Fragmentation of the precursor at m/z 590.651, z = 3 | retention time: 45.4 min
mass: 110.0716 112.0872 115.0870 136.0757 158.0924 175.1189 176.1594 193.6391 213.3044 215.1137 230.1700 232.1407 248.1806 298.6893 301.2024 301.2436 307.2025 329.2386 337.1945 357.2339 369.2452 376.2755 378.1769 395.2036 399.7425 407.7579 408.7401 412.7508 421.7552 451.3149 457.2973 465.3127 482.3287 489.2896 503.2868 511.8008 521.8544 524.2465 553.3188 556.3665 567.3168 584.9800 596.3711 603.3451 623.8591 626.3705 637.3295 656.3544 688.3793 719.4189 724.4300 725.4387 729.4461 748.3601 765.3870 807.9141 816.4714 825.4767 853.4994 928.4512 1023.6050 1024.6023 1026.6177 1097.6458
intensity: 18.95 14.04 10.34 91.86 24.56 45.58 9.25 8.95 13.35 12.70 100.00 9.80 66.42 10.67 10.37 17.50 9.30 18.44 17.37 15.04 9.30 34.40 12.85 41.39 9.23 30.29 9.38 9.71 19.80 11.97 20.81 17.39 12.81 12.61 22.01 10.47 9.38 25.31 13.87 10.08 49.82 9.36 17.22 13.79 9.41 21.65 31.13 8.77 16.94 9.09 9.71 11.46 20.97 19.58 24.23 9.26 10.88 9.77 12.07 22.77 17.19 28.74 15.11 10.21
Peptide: [TMT6plex]-RINQTYQLEYGR, 99%
Elemental formula: C75[13C]4H125N22[15N]O23; Calculated monoisotopic mass: 1768.9423 Da; Matched intensity: 54%; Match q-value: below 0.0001
What each peak is: [(112.0872, "immonium R-NH3"), (136.0757, "immonium Y"), (158.0924, "y1-NH3+"), (175.1189, "y1+"), (193.6391, "b1++"), (215.1137, "y2-NH3+"), (230.1700, "tag ion"), (232.1407, "y2+"), (298.6893, "b3-NH3++"), (307.2025, "b3++"), (378.1769, "y3-NH3+"), (395.2036, "y3+"), (412.7508, "b5-H2O++"), (421.7552, "b5++"), (482.3287, "b2-NH3+"), (503.2868, "b6++"), (524.2465, "y4+"), (567.3168, "b7++"), (584.9800, "precursor-NH3+++"), (596.3711, "b3-NH3+"), (623.8591, "b8++"), (637.3295, "y5+"), (688.3793, "b9++"), (724.4300, "b4-NH3+"), (748.3601, "y6-NH3+"), (765.3870, "y6+"), (825.4767, "b5-NH3+"), (928.4512, "y7+")]

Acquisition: The sample analysed here came from Equus caballus. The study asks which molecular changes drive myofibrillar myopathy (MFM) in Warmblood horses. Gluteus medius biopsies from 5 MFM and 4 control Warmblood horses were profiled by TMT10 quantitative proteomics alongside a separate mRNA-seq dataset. Recorded for this sample: strain: Warmblood; material: gluteus medius muscle; mixed groups: myofibrillar myopathy and control horses in one TMT10 set; extract: RIPA buffer protein extract, tryptic peptides. Digestion was done with trypsin. Tandem mass spectra were obtained on Q Exactive HF.